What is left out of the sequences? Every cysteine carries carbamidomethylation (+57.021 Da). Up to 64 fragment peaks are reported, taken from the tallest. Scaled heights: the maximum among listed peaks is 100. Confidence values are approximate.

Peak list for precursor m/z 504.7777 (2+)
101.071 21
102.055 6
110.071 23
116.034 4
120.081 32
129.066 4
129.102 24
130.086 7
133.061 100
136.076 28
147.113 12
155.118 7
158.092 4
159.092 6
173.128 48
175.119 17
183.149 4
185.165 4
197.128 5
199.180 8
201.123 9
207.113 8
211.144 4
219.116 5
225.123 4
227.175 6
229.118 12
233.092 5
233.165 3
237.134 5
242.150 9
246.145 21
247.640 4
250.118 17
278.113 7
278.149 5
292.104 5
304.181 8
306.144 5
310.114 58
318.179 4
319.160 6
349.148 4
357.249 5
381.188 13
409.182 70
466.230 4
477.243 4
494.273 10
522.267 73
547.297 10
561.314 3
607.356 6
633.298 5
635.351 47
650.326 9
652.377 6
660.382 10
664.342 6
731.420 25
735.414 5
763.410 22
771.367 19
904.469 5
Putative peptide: DGHVILQLN (0.99)
Mods: none | Elemental formula: C44H73N13O14 | Calculated monoisotopic mass: 1007.5400 Da | Matched intensity: 56% | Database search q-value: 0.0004 | Peptide ends: one end was not made by the enzyme | Residues whose order the peaks leave open: D1-H3
Interpreted peaks:
mz,ion
101.071,immonium Q
110.071,immonium H
116.034,y1-NH3
133.061,y1
199.180,internal-IL-CO
227.175,internal-IL
229.118,y2-NH3
237.134,internal-HV
242.150,internal-LQ
246.145,y2
292.104,b3-H2O
310.114,b3
318.179,b6(2+)
381.188,a4
409.182,b4
494.273,a5
522.267,b5
607.356,a6
635.351,b6
735.414,a7
763.410,b7

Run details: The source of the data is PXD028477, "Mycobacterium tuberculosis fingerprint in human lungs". The study covers Homo sapiens and Mycobacterium tuberculosis H37Rv. Sample details: material: exhaled breath condensate; extract: total protein, trypsin digest. Enzymatic digestion was performed using trypsin. Mass spectrometer used: Q Exactive HF-X.